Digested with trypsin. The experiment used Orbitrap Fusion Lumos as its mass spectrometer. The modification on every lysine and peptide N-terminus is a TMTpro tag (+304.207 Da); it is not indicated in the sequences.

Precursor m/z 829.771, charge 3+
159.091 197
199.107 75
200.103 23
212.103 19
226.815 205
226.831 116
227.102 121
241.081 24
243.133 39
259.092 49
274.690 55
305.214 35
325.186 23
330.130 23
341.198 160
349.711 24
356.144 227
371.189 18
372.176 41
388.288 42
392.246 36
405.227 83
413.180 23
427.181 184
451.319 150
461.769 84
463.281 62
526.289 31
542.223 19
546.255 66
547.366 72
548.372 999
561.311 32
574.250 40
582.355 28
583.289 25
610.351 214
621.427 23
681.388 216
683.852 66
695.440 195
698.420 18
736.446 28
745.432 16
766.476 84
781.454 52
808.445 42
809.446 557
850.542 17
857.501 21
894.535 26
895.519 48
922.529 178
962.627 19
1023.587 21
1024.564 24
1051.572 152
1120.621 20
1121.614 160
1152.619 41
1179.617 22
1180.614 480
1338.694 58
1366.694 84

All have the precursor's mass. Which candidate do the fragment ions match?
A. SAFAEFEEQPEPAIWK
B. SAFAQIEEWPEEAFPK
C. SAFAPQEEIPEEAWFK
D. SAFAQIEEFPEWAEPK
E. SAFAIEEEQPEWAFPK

Answer B: SAFAQIEEWPEEAFPK. A count of matched b and y ions gives 5 for A, 18 for B, 5 for C, 11 for D and 9 for E.

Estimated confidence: 0.99
Fragment matches:
159.091: Imm-W
199.107: internal PE-CO
200.103: internal AQ
227.102: internal PE
241.081: internal EE-H2O
243.133: internal IE
259.092: internal EE
274.690: y2 2+
305.214: cleaved tag
330.130: internal EEA
356.144: internal PEE
371.189: internal QIE
372.176: internal IEE
392.246: b1
413.180: internal EWP
427.181: internal PEEA
451.319: y1
463.281: b2
542.223: internal EEWP
548.372: y2
561.311: y7 2+
574.250: internal PEEAF
582.355: a3
610.351: b3
681.388: b4
695.440: y3
766.476: y4
781.454: a5
809.446: b5
894.535: a6
895.519: y5
922.529: b6
1024.564: y6
1051.572: b7
1121.614: y7
1152.619: a8
1180.614: b8
1338.694: a9
1366.694: b9